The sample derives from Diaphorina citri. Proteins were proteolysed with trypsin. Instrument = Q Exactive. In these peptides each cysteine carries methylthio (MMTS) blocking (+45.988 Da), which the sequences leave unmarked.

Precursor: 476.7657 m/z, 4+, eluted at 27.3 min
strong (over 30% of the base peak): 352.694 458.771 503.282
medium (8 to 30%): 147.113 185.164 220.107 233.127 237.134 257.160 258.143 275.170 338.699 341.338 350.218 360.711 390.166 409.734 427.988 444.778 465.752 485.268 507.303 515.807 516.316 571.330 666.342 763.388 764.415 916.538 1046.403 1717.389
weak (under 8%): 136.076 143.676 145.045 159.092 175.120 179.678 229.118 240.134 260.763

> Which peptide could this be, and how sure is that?
IVHVDRPVPQPYEVQK [99%]

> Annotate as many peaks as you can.
Y immonium at 136.08; y1 at 147.11; a2 at 185.16; int. EV at 229.12; int. VH at 237.13; y2-H2O at 257.16; y2-NH3 at 258.14; y2 at 275.17; b3 at 350.22; b6^2+ at 360.71; int. PYE at 390.17; b8^2+ at 458.77; y4-H2O at 485.27; y4 at 503.28; b9^2+ at 507.30; b10^2+ at 571.33; y5 at 666.34; y6 at 763.39; b8 at 916.54

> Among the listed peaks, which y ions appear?
y1, y2, y4, y5 and y6.